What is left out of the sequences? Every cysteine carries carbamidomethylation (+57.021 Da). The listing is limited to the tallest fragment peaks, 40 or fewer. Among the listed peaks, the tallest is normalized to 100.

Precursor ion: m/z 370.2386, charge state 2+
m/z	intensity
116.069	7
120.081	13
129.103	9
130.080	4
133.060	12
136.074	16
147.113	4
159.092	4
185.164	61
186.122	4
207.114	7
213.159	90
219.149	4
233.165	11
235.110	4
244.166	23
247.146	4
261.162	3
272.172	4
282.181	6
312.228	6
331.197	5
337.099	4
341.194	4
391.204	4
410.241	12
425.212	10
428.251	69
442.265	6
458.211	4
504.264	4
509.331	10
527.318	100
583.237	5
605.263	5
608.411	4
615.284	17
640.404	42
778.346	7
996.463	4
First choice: VLVPSPK - 0.99
Chemical formula: C35H62N8O9 | Error: -1.8 ppm | Share of listed intensity explained: 69% | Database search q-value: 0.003
Identified fragments: 147.113 = y1, 244.166 = y2, 331.197 = y3, 428.251 = y4, 527.318 = y5, 640.404 = y6, 213.159 = b2, 312.228 = b3, 129.103 = y1-H2O, 410.241 = y4-H2O, 185.164 = a2

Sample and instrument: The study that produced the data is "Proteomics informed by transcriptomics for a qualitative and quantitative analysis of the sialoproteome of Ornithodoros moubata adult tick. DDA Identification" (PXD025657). Source organism: Ornithodoros moubata. Saliva of adult Ornithodoros moubata ticks was analysed separately for females and males to characterise the salivary proteome. Three biological replicate saliva pools per sex were run by label-free DDA LC-MS/MS. Sample conditions: material: saliva; time: adult. Enzyme: trypsin. Run on TripleTOF 6600.